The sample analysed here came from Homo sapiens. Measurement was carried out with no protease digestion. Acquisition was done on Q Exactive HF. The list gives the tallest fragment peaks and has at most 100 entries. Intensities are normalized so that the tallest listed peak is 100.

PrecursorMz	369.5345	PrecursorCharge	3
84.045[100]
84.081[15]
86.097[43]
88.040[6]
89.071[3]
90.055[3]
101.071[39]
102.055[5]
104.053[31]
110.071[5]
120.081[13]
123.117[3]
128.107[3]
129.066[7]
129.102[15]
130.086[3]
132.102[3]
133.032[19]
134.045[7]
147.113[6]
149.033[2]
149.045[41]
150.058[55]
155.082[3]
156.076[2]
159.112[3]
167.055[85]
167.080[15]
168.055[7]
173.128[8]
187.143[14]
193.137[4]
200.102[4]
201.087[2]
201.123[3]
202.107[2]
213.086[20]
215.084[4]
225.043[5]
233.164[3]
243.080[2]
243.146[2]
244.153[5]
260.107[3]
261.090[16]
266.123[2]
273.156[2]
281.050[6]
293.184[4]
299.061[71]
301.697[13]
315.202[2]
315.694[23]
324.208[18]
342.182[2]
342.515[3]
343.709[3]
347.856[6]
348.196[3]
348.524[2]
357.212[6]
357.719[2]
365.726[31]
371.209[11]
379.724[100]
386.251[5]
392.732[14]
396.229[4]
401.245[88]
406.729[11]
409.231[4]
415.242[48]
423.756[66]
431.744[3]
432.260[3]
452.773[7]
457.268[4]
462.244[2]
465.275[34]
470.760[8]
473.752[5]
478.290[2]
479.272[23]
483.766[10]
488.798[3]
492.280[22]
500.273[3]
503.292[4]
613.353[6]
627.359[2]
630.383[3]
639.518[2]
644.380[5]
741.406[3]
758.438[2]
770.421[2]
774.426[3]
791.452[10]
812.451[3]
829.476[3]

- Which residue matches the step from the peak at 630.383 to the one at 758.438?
  Observed difference: 128.055. Matching residue: glutamine (Q). Residue mass: 128.059.

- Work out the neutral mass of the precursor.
  Using (m/z − 1.00728) × 3, the mass is 1105.582 Da.

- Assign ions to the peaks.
  150.058 = y1 +M, 630.383 = b5, 315.694 = b5++, 758.438 = b6 +Q, 379.724 = b6++, 829.476 = b7 +A, 415.242 = b7++, 479.272 = b8++ +Q, 260.107 = y2-H2O, 261.090 = y2-NH3, 500.273 = b4-NH3, 613.353 = b5-NH3, 371.209 = b6-NH3++, 812.451 = b7-NH3, 406.729 = b7-NH3++, 470.760 = b8-NH3++, 84.045 = Q-NH3 immonium, 86.097 = L/I immonium, 101.071 = Q immonium, 104.053 = M immonium, 120.081 = F immonium

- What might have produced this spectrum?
  RRFGIQAQM
ID confidence: good, 90%

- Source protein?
  Proteasome subunit beta type-3 (PSMB3, P49720), residues 26 to 34.

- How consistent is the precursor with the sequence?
  Calc. m/z 369.5344, error +0.2 ppm.

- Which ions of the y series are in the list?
  y1.

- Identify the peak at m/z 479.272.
  m/z 479.272: b8++, the first 8 residues (RRFGIQAQ), charge 2+.